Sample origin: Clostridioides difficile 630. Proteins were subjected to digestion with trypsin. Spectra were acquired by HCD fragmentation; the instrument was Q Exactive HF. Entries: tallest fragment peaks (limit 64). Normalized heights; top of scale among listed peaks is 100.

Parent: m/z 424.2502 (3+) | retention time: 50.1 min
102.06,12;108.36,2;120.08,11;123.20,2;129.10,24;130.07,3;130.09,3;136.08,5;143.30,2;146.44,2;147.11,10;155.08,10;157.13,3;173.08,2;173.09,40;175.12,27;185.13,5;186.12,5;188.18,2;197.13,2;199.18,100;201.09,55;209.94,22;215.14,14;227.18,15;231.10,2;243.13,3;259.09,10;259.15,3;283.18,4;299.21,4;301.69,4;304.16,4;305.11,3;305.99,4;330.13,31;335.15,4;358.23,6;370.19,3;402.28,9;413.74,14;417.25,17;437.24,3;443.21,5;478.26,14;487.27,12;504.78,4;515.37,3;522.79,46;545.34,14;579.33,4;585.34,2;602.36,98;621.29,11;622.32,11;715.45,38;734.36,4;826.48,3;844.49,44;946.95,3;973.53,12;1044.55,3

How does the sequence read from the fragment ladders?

Precursor: m/z 424.2502; charge: 3+; neutral mass: 1269.729 Da.

We read the y series from the C-terminus, starting from water plus a proton (19.018):
y1 175.12: +156.10 = R
y2 304.16: +129.04 = E
y3 417.25: +113.09 = L/I
y4 545.34: +128.09 = K
y5 602.36: +57.02 = G
y6 715.45: +113.09 = L/I
y7 844.49: +129.04 = E
y8 973.53: +129.04 = E
Delta mass, final y ion to intact peptide (MH+): 297.21 = residues left unassigned

That gives {297.21}EELGKLER; these steps do not settle the rest. Leu and Ile weigh the same, so both are written L.

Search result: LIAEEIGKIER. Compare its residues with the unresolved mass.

297.21: LIA, 297.205 by calculation
Whole peptide: calculated 1269.729 Da, measured 1269.729.

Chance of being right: 99%
Annotated peaks: 102.06 [immonium E], 157.13 [int. IA-CO], 173.09 [int. AE-CO], 175.12 [y1], 185.13 [int. IA], 186.12 [int. GK], 199.18 [a2], 201.09 [int. AE], 215.14 [int. EI-CO], 227.18 [b2], 231.10 [int. EE-CO], 243.13 [int. EI], 259.09 [int. EE], 299.21 [int. IGK], 301.69 [y5^2+], 304.16 [y2], 330.13 [int. AEE], 358.23 [y6^2+], 413.74 [y7-H2O^2+], 417.25 [y3], 443.21 [int. IAEE], 478.26 [y8-H2O^2+], 487.27 [y8^2+], 522.79 [y9^2+], 545.34 [y4], 579.33 [y10^2+], 602.36 [y5], 715.45 [y6], 826.48 [y7-H2O], 844.49 [y7], 973.53 [y8]